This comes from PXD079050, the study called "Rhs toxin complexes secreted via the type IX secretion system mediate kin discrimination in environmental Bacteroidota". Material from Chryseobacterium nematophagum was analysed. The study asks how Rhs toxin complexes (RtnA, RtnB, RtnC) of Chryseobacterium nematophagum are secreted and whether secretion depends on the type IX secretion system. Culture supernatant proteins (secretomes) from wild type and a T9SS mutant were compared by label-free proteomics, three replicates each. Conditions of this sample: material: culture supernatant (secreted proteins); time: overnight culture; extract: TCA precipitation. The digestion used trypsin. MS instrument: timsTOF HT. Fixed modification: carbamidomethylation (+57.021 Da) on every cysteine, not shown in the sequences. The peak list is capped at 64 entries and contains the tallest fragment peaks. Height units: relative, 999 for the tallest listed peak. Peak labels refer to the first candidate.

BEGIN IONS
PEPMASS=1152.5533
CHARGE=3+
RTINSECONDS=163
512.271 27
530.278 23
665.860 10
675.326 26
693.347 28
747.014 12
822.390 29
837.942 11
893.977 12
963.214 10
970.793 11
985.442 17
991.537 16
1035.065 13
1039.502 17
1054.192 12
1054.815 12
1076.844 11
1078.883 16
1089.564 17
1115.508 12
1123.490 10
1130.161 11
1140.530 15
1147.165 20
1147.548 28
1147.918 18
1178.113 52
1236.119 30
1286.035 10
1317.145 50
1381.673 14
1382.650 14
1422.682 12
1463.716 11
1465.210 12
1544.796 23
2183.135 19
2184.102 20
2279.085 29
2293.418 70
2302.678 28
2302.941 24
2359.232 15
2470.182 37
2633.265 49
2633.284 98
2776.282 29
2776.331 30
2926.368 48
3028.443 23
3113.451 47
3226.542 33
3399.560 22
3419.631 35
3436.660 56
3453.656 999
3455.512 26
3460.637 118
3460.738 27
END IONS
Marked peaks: 1544.796 y15 | 991.537 y19++ | 1035.065 y20++ | 2183.135 y21 | 1178.113 y23++ | 2470.182 y24 | 2633.284 y25 | 1317.145 y25++ | 1381.673 y26++ | 3113.451 y29 | 3226.542 y30 | 530.278 b5 | 693.347 b6 | 822.390 b7 | 985.442 b8 | 512.271 b5-H2O | 675.326 b6-H2O | 2633.265 b26-H2O
Leading candidate: DLLSTYEYDGDNSPVIQGSALGALNGDEKWVK with an M+1 precursor
Confidence in the match: high, 90%
Modifications: none | Formula: C152H232N38O54 | Calculated monoisotopic mass: 3453.6576 Da | Share of listed intensity explained: 24% | Organism: Chryseobacterium nematophagum